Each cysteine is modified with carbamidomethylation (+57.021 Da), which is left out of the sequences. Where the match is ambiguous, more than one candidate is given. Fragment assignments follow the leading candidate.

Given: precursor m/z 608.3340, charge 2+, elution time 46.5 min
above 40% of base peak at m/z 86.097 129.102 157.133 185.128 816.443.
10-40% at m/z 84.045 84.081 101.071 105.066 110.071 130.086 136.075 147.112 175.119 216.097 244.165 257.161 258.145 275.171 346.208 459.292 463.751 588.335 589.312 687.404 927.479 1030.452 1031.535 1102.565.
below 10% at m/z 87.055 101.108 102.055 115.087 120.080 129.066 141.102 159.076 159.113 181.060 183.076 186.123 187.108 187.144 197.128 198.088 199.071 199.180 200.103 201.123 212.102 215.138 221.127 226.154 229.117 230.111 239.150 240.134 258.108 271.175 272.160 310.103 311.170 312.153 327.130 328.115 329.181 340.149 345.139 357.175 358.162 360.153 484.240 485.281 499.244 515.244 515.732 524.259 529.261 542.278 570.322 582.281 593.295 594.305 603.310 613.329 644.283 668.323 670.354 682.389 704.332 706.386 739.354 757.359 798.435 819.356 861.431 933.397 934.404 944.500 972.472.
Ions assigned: 84.045: immonium E-H2O, 84.081: immonium K-NH3, 86.097: immonium L/I, 101.071: immonium Q, 101.108: immonium K, 102.055: immonium E, 129.102: y1-H2O, 130.086: y1-NH3, 147.112: y1, 157.133: a2, 159.076: internal AS, 185.128: b2, 198.088: internal SQ-H2O, 200.103: internal AQ, 201.123: internal EV-CO, 216.097: internal SQ, 229.117: internal EV, 230.111: internal QE-CO, 244.165: a3, 257.161: y2-H2O, 258.108: internal QE, 258.145: y2-NH3, 272.160: b3, 275.171: y2, 327.130: internal SQE-H2O, 329.181: y3-NH3, 340.149: internal EVE-H2O, 345.139: internal SQE, 346.208: y3, 357.175: internal QEV, 358.162: internal EVE, 459.292: y4, 463.751: y8-H2O 2+, 529.261: b5, 570.322: y5-H2O, 588.335: y5, 687.404: y6, 739.354: b7-H2O, 798.435: y7-H2O, 816.443: y7, 927.479: y8-NH3, 944.500: y8, 1031.535: y9, 1102.565: y10
Proposed peptide: LASQEVELAQK (firm)
Mods: none; Formula: C52H90N14O19; Organism: Mytilus edulis

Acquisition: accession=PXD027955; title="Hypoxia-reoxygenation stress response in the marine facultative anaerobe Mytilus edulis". The sample originates from Mytilus edulis. Experimental condition: material: digestive gland mitochondria; extract: phosphoprotein enrichment; treatment: hypoxia-reoxygenation (10 min anoxia, 15 min reoxygenation). Digestion protease: trypsin. These spectra were measured on Q Exactive.